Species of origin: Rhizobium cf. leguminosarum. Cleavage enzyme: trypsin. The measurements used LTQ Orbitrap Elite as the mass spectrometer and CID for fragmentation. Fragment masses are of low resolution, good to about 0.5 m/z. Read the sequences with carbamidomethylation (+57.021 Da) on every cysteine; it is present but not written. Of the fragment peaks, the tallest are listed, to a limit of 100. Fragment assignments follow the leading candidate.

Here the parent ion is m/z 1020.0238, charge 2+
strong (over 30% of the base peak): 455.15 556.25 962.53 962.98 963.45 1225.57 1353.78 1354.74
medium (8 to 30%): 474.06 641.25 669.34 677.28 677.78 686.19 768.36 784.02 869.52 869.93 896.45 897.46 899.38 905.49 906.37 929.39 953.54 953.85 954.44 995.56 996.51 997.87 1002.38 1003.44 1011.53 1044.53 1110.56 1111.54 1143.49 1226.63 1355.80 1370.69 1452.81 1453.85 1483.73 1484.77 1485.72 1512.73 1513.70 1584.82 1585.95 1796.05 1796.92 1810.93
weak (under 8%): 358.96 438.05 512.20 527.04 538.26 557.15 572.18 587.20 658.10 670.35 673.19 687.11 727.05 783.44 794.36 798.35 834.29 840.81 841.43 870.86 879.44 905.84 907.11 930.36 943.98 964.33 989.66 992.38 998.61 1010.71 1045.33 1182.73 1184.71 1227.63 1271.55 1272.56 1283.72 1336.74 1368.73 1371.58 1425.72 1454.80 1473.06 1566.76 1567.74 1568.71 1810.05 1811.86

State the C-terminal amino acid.
That is lysine (K).

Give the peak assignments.
455.15 (y4), 556.25 (y5), 669.34 (y6), 768.36 (y7), 896.45 (y8), 995.56 (y9), 1110.56 (y10), 1225.57 (y11), 1353.78 (y12), 1452.81 (y13), 727.05 (y13++), 783.44 (y14++), 869.93 (y16++), 962.53 (y17++), 358.96 (b3), 474.06 (b4), 587.20 (b5), 686.19 (b6), 929.39 (b8), 1044.53 (b9), 1143.49 (b10), 1271.55 (b11), 1370.69 (b12), 1483.73 (b13), 1584.82 (b14), 538.26 (y5-H2O), 879.44 (y8-NH3), 1336.74 (y12-NH3), 953.54 (y17-H2O++), 1566.76 (b14-H2O), 557.15 (y5 isotope), 687.11 (b6 isotope), 897.46 (y8 isotope), 930.36 (b8 isotope), 996.51 (y9 isotope), 1045.33 (b9 isotope), 1111.54 (y10 isotope), 1226.63 (y11 isotope), 1354.74 (y12 isotope), 1371.58 (b12 isotope), 1453.85 (y13 isotope), 1484.77 (b13 isotope), 1585.95 (b14 isotope)

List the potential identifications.
DWGDLVKDDVQVITPNPK
Estimated probability: 0.99

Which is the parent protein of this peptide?
Sulfate transporter subunit (A4A59_33765, A0A154I8X9, Rhizobium leguminosarum), residues 140 to 157 (not unique: other genes encoding it, 18).

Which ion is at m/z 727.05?
What appears at m/z 727.05 is y13++, namely the last 13 residues (VKDDVQVITPNPK), charge 2+.

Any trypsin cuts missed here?
1, on the C-terminal side of K7.

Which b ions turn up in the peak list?
b3, b4, b5, b6, b8, b9, b10, b11, b12, b13 and b14.